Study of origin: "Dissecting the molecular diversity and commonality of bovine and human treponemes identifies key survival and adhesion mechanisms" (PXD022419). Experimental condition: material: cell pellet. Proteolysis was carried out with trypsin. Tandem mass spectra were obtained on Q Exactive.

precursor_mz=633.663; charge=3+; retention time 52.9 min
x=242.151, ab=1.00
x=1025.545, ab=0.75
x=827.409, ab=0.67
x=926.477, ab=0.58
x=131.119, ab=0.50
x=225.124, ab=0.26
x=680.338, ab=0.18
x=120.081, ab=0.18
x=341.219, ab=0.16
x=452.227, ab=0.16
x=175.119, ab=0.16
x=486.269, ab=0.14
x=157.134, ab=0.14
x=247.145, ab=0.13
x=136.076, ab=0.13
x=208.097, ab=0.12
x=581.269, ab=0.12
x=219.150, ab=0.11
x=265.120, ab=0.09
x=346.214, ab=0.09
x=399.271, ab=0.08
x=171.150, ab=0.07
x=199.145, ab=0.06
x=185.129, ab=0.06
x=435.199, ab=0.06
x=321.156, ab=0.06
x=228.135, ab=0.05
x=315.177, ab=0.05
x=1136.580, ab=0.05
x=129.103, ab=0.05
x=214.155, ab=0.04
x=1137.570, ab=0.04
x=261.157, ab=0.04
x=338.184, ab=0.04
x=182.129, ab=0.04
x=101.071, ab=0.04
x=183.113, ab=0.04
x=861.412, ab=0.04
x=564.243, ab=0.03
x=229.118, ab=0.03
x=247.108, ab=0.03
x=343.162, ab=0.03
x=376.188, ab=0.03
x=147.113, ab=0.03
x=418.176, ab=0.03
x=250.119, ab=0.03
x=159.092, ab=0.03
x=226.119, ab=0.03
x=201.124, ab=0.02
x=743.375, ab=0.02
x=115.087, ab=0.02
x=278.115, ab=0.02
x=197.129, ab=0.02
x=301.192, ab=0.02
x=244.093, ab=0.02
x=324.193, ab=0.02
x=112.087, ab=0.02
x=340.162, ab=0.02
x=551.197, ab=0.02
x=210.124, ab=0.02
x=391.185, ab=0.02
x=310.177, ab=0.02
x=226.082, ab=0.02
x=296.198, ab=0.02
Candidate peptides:
  AIADIDAAM[Oxidation]QAAAALPQNK | 60%
Ions assigned: 101.07 [Imm-Q]; 129.10 [y1-H2O]; 147.11 [y1]; 157.13 [a2]; 185.13 [b2]; 261.16 [y2]; 486.27 [y4]
Likely also present: LQVVFVENYR [z=2] - 175.12 [y1]; 242.15 [b2]; 338.18 [y2]; 341.22 [b3]; 452.23 [y3]; 581.27 [y4]; 680.34 [y5]; 827.41 [y6]; 926.48 [y7]; 1025.55 [y8]